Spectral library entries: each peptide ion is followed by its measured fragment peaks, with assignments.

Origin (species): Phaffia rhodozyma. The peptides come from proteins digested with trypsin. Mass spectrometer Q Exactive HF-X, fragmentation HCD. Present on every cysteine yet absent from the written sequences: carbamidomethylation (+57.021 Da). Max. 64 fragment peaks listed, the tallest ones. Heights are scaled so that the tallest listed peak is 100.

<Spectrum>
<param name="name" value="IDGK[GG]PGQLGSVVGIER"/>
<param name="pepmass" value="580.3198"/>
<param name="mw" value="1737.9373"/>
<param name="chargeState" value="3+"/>
<mass_to_charge>110.072 120.081 127.087 129.102 130.086 136.076 143.118 147.113 169.133 171.113 173.128 175.119 185.165 187.144 197.128 201.033 201.123 215.139 217.094 218.060 223.107 225.098 229.118 234.145 235.144 262.139 263.139 283.140 290.113 304.164 312.145 323.114 340.140 346.175 356.070 358.067 375.223 381.123 401.218 415.192 444.282 445.245 455.274 474.265 476.003 480.784 485.267 502.265 528.276 570.792 573.334 585.299 631.319 757.363 759.437 816.458 819.460 856.427 909.540 962.521 969.529 1178.047 1211.671 1603.119</mass_to_charge>
<intensity>75 18 13 34 15 65 11 37 16 10 11 24 15 88 12 13 15 26 14 39 17 10 17 10 23 26 10 16 13 11 44 19 100 10 11 10 12 13 10 15 12 19 46 30 11 10 24 27 12 15 45 11 21 12 18 39 67 15 18 19 30 10 13 11</intensity>
<assignment>"" "" "" "" "" "" "" "" "" "" "" "y1" "" "" "" "" "a2" "" "" "" "" "" "b2" "" "" "" "" "" "" "y2" "" "" "" "" "" "" "" "" "" "" "" "" "" "y4" "" "" "" "" "b4" "" "y5" "" "" "" "y7" "y8" "" "" "" "" "" "" "y12" ""</assignment>
</Spectrum>
Probability correct: 0.99

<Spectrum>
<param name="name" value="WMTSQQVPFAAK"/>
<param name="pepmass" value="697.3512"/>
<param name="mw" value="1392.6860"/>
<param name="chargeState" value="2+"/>
<mass_to_charge>110.072 120.081 129.102 130.086 136.075 147.112 149.071 159.092 159.113 169.097 170.060 173.128 175.118 185.165 187.072 187.108 200.140 201.123 213.160 215.139 217.134 218.100 218.150 242.128 245.128 265.118 284.160 286.139 290.132 294.860 316.166 318.127 378.205 387.203 401.414 404.655 442.190 461.197 465.706 481.206 483.707 488.702 497.705 508.251 522.249 533.308 540.251 554.247 581.309 589.785 632.378 679.278 712.628 732.372 808.309 830.885 866.347 930.409 975.527 994.400 1076.573 1107.494 1181.405 1207.616</mass_to_charge>
<intensity>8 16 15 6 21 14 19 26 40 7 9 7 14 12 10 23 6 8 9 7 7 11 7 12 8 12 6 16 24 7 10 9 7 7 6 6 11 6 17 6 18 8 100 7 7 62 34 38 7 8 10 6 6 16 8 8 9 6 11 13 22 8 7 7</intensity>
<assignment>"" "immonium F" "y1-H2O" "y1-NH3" "" "y1" "" "immonium W" "" "" "" "" "" "" "" "" "y2-H2O" "y2-NH3" "" "" "" "" "y2" "" "" "" "" "" "a2" "" "int(PFA)" "b2" "" "int(PFAA)" "" "" "" "" "" "" "" "" "" "" "" "y5" "" "" "" "" "y6" "" "" "" "" "" "" "" "y9" "" "y10" "" "" "y11"</assignment>
</Spectrum>
Probability correct: 0.99

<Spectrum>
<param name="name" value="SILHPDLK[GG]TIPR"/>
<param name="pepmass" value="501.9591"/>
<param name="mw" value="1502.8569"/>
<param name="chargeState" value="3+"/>
<mass_to_charge>110.072 120.081 129.102 130.086 140.070 141.102 143.118 147.113 166.061 168.066 171.113 173.092 173.128 175.119 185.092 187.144 199.180 201.087 201.123 203.102 209.103 213.087 217.082 223.155 231.097 234.123 244.165 251.150 255.145 272.172 284.172 291.143 332.193 345.224 356.193 385.255 423.272 451.267 454.302 470.284 485.270 486.303 527.306 527.768 528.267 563.328 581.279 587.362 601.370 622.287 639.869 642.340 652.378 663.348 676.413 716.405 755.420 787.433 793.457 841.523 939.561 944.484 996.581 1053.604</mass_to_charge>
<intensity>33 12 18 6 5 9 7 11 14 7 11 9 100 22 7 6 9 9 20 30 5 9 6 16 13 14 7 51 7 30 8 7 19 10 6 15 8 18 6 5 6 58 16 6 8 13 7 6 7 7 8 10 6 7 11 22 9 5 15 6 7 7 5 39</intensity>
<assignment>"immonium H" "" "" "" "" "" "" "" "" "" "" "" "a2" "y1" "int(PD-CO)" "" "" "" "b2" "" "" "int(PD)" "" "int(LH-CO)" "" "" "" "int(LH)" "y2-NH3" "y2" "" "" "" "" "" "y3" "a4" "b4" "" "" "" "y4" "y8(2+)" "" "" "" "" "" "" "" "" "" "y10(2+)" "b6" "" "" "" "" "" "y6" "" "" "" "y8"</assignment>
</Spectrum>
Probability correct: 0.99

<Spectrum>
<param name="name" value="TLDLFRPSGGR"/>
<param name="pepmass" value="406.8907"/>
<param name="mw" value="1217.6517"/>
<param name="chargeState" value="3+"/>
<mass_to_charge>110.072 112.087 120.081 129.102 130.065 141.102 142.122 143.118 147.113 158.092 169.134 175.086 175.119 186.124 187.144 191.118 201.123 215.082 215.114 215.139 217.097 219.113 229.118 232.140 233.165 234.124 239.113 251.121 261.160 287.150 294.182 315.177 330.164 331.209 347.167 364.713 380.198 388.711 395.533 415.237 434.219 443.224 444.292 445.253 450.755 471.736 473.246 476.210 478.742 479.269 493.762 494.256 502.767 507.758 532.288 536.319 559.309 591.361 612.321 700.326 716.382 728.420 759.389 848.426</mass_to_charge>
<intensity>3 2 33 4 2 2 2 4 2 3 2 1 6 2 73 6 11 2 2 8 2 3 5 11 5 6 2 2 2 4 2 2 2 5 2 5 2 10 2 2 2 2 6 39 2 2 20 2 1 4 3 4 100 2 3 3 15 9 4 7 2 1 7 2</intensity>
<assignment>"" "immonium R-NH3" "immonium F" "" "" "" "" "" "" "y1-NH3" "" "" "y1" "" "a2" "" "int(LD-CO)" "" "y2-NH3" "b2" "" "" "int(LD)" "y2" "int(LF-CO)" "" "" "" "int(LF)" "" "" "y6(2+)" "b3" "" "" "" "y7-NH3(2+)" "y7(2+)" "" "" "" "" "" "y8(2+)" "" "" "y5" "" "" "" "y9-H2O(2+)" "y9-NH3(2+)" "y9(2+)" "" "int(DLFR)" "" "y10(2+)" "" "y6-NH3" "" "" "" "y7-NH3" ""</assignment>
</Spectrum>
Probability correct: 0.99

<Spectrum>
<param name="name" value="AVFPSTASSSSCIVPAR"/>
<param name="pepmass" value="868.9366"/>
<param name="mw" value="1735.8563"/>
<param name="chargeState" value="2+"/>
<mass_to_charge>120.081 136.076 143.118 157.097 159.076 171.113 175.119 185.092 201.123 217.134 219.134 229.118 268.129 279.098 284.161 286.139 295.672 339.168 343.208 357.176 384.151 393.139 438.200 442.277 478.277 481.205 535.251 552.240 570.254 578.229 592.274 609.262 627.274 674.278 692.340 710.347 715.390 783.882 802.369 802.436 817.393 889.455 892.401 894.395 902.284 905.314 941.396 976.484 1063.520 1069.494 1077.487 1111.474 1134.558 1161.509 1162.527 1179.558 1208.524 1235.604 1259.699 1322.635 1419.688 1428.637 1604.083 1609.466</mass_to_charge>
<intensity>53 22 15 9 16 28 21 16 49 8 9 20 36 11 9 12 8 10 100 8 11 9 9 16 8 9 32 17 13 8 10 17 12 30 17 52 13 41 14 9 9 19 9 19 8 8 22 25 55 12 12 8 33 20 9 9 10 27 12 26 66 9 9 8</intensity>
<assignment>"immonium F" "" "a2" "int(PS-CO)" "int(AS)" "b2" "y1" "int(PS)" "" "" "" "" "int(PST-H2O)" "" "" "int(PST)" "" "" "y3" "int(PSTA)" "" "" "" "y4" "" "" "" "" "" "" "" "" "" "" "" "y14(2+)" "y6" "y15(2+)" "" "" "" "y8" "" "" "" "" "" "y9" "y10" "" "" "" "y11" "" "" "" "" "y12" "" "y13" "y14" "" "" ""</assignment>
</Spectrum>
Probability correct: 0.99

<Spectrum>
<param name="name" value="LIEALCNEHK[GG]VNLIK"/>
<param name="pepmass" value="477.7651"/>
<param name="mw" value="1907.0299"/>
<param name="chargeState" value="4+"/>
<mass_to_charge>110.071 115.050 120.081 129.102 130.086 131.118 133.043 136.076 147.113 155.081 157.134 173.092 183.076 185.128 199.180 200.140 201.087 215.139 227.175 228.134 234.123 243.134 260.197 274.121 275.081 296.160 299.061 313.187 314.171 355.070 356.218 373.280 427.255 483.297 487.323 494.601 495.833 538.815 541.262 555.261 555.625 555.760 576.331 586.392 589.293 596.327 597.804 604.841 611.803 627.832 656.344 675.851 676.344 684.855 693.365 741.398 776.917 777.417 828.529 832.931 841.437 965.587 1109.515 1222.599</mass_to_charge>
<intensity>6 3 7 16 16 5 19 9 29 13 9 14 8 3 100 3 11 16 25 5 4 11 15 3 3 4 4 3 8 4 6 5 8 7 10 5 9 4 3 3 4 3 3 7 3 6 4 17 5 3 5 4 15 39 5 16 12 13 6 3 5 5 4 4</intensity>
<assignment>"immonium H" "" "" "y1-H2O" "y1-NH3" "" "immonium C(cam)" "" "y1" "" "int(AL-CO)" "int(EA-CO)" "int(EA-H2O)" "int(AL)" "a2" "int(NL-CO)" "int(EA)" "int(IE-CO)" "b2" "int(NL)" "" "int(IE)" "y2" "int(LC)" "int(CN)" "int(IEA-H2O)" "" "" "int(IEA)" "" "b3" "y3" "b4" "y7(2+)" "y4" "y11(3+)" "" "y8-H2O(2+)" "" "" "" "" "" "y5" "" "y9-NH3(2+)" "" "y9(2+)" "" "" "" "y10-H2O(2+)" "y10-NH3(2+)" "y10(2+)" "" "y11(2+)" "y12(2+)" "y12(2+) iso1" "y6" "y13-NH3(2+)" "y13(2+)" "y7" "" ""</assignment>
</Spectrum>
Probability correct: 0.99